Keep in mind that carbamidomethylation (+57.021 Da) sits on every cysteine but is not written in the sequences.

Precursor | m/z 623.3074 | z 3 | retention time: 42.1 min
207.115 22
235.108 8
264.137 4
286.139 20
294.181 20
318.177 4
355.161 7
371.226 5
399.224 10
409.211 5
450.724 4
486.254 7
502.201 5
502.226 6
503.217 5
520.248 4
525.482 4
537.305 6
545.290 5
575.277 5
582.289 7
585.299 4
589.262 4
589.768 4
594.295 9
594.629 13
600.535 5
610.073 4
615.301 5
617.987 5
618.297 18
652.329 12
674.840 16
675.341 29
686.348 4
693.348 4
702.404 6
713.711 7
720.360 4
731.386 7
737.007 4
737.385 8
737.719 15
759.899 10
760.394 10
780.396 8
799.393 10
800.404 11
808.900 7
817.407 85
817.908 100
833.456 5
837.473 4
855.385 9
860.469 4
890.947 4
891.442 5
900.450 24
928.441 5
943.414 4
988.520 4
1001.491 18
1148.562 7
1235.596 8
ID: SFN[Deamidated]GLISFTTFDKDFK (0.98)
Molecular formula: C88H126N18O27; Calculated monoisotopic mass: 1866.9040 Da; Mass error: -1.9 ppm; Bonds covered: 14 of 15; Measured neutral mass: 1866.900 Da; Order not shown by the fragments: F15-K16
Annotation:
a2 207.12
b2 235.11
int(N[Deamidated]GL) 286.14
y2 294.18
int(GLIS) 371.23
int(N[Deamidated]GLI) 399.22
y3 409.21
y7^2 450.72
b5-H2O 502.23
b5-NH3 503.22
b5 520.25
y4 537.31
y15^3 594.30
y15^3 iso1 594.63
y10^2 618.30
y5 652.33
y11^2 674.84
b7 720.36
y12^2 731.39
y13^2 759.90
y13^2 iso1 760.39
y6 799.39
y14-NH3^2 808.90
y14^2 817.41
y14^2 iso1 817.91
y15^2 890.95
y15^2 iso1 891.44
y7 900.45
y8 1001.49
y9 1148.56
y10 1235.60

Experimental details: The sample is from Flavobacterium sp. F52. Experimental condition: strain: DSM2064 (UW101); material: whole cells; medium: minimal A medium with glucose. Digestion enzyme: trypsin. Spectra from Orbitrap Fusion.